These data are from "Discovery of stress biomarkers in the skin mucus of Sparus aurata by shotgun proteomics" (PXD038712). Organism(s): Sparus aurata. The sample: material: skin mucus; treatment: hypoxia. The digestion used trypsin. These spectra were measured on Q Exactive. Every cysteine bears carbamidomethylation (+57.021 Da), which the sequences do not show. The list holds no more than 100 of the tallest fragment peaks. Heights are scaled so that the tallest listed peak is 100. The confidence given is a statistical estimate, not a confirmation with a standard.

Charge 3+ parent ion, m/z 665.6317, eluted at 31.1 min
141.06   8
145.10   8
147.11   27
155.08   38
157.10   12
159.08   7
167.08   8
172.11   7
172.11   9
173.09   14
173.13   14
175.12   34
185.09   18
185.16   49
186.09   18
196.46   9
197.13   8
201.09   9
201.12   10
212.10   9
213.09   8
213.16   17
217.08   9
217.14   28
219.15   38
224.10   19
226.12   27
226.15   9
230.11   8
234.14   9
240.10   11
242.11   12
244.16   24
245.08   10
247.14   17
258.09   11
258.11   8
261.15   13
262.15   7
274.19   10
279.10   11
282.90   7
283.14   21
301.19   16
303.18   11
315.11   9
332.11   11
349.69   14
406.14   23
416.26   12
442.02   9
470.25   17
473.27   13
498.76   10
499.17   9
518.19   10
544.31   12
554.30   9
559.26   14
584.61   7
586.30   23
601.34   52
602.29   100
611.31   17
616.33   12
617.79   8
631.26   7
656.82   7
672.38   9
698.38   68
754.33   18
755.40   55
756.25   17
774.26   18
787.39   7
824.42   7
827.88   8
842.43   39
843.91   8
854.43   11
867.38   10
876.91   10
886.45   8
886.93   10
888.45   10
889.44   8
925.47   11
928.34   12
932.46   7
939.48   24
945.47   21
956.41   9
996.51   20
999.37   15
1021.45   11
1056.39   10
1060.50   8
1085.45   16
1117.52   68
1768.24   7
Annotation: y1 at 147.11; b3 at 186.09; int(GPG) at 212.10; int(GPS-H2O) at 224.10; int(PGA) at 226.12; y2-H2O at 226.15; int(GAT) at 230.11; int(GPS) at 242.11; y2 at 244.16; int(PGAG) at 283.14; y3 at 301.19; int(CGP) at 315.11; y8²⁺ at 349.69; y11²⁺ at 470.25; y5 at 473.27; y12²⁺ at 498.76; b7-H2O at 499.17; y15²⁺ at 611.31; y8 at 698.38; y9 at 755.40; b9-H2O at 756.25; b9 at 774.26; y10-H2O at 824.42; y10 at 842.43; b11 at 928.34; y11 at 939.48; y12 at 996.51; b12 at 999.37; b13 at 1056.39
Best candidate: GGAGGCGPCPGAGPSGPGATAGPK
ID confidence: 0.99
Elemental formula: C80H127N27O29S2; Precursor error: -0.1 ppm; Backbone bonds with an ion: 12 of 23; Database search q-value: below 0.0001; Protein: R3H domain containing 2 (R3HDM2, A0A671Y1B7); Protein positions: 988-1011; Precursor neutral mass: 1993.873 Da; Order taken from the database: G1-A3, G4-C9, P10-G11, P17-A19, T20-A21